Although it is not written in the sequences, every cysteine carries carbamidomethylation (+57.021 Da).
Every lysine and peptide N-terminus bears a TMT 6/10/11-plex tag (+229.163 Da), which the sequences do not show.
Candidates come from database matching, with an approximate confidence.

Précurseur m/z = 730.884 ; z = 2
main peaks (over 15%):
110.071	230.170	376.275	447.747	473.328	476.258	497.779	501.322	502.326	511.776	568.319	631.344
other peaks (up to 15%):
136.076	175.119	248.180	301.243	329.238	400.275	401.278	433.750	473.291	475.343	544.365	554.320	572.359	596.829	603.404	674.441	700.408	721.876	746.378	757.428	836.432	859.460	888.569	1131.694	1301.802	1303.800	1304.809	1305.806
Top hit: IELDGHGAIGSY, probability 98%
Modifications: only the fixed ones
Formula: C62[13C]4H102N15[15N]O21
Explained intensity: 53%
Cleavages seen: 7 of 11
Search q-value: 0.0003
Protein: Elongation factor Ts (tsf, A0A6P1ZKE4)
Cleavage: one end was not made by the enzyme
Residues the ladder does not order: I1-D4, S11-Y12
Peak assignments: H immonium (110.071), Y immonium (136.076), tag ion (230.170), b6^2 (447.747), b7^2 (476.258), b8^2 (511.776), b9^2 (568.319), b10^2 (596.829), b11-18^2 (631.344), b4 (700.408), precursor-18^2 (721.876), b5 (757.428)

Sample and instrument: Species: Oceanidesulfovibrio marinus. The sample: run type: fraction series; strain: CS1; material: cells. Protease for the digest: trypsin. Instrument: Q Exactive Plus; fragmentation: HCD.